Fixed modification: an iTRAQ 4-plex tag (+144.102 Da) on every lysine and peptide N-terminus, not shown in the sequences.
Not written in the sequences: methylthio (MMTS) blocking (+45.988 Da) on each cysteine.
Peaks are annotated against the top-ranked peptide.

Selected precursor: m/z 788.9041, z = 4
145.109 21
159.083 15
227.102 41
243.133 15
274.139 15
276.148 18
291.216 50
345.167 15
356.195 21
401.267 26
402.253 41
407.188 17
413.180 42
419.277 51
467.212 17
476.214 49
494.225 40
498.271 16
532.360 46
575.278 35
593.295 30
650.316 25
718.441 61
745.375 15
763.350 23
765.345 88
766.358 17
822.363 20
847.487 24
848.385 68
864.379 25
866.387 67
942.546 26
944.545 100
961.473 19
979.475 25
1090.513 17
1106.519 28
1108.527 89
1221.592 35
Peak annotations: 291.22 (y1 +K) | 419.28 (y2 +Q) | 532.36 (y3 +I) | 718.44 (y4 +W) | 847.49 (y5 +E) | 944.55 (y6 +P) | 276.15 (b1 +M) | 407.19 (b2 +M) | 494.23 (b3 +S) | 593.30 (b4 +V) | 650.32 (b5 +G) | 765.35 (b6 +D) | 866.39 (b7 +T) | 979.48 (b8 +L) | 1108.53 (b9 +E) | 1221.59 (b10 +L) | 401.27 (y2-H2O) | 402.25 (y2-NH3) | 476.21 (b3-H2O) | 575.28 (b4-H2O) | 848.39 (b7-H2O) | 961.47 (b8-H2O) | 1090.51 (b9-H2O) | 227.10 (int(PE)) | 145.11 (intact tag)
Ranking:
1. MMSVGDTLELLSTDAGSAADVPEWIQK [99%]
PTMs: only the fixed ones | Monoisotopic mass: 3151.5661 Da | Error: +6.7 ppm | Explained intensity: 78% | Cleavages seen: 16 of 26 | Source protein: Sulfurtransferase TusA family protein (DN052_09345, A0A2W1KF26) | Residues: 26-52 | Protein's organism: Acidithiobacillus ferrooxidans | Order taken from the database: L11-V21

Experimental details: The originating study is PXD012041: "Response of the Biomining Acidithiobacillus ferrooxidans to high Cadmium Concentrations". The sample originates from Acidithiobacillus ferrooxidans ATCC 53993. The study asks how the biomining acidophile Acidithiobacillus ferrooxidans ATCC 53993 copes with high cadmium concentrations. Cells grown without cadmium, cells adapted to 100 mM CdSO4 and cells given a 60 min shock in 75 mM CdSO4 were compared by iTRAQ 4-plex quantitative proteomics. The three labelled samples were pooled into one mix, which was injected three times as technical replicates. Sample details: strain: ATCC 53993; material: cells; itraq mix: control (114), adapted to 100 mM CdSO4 (115), 60 min shock in 75 mM CdSO4 (116). Protease used: trypsin. These spectra were measured on TripleTOF 5600.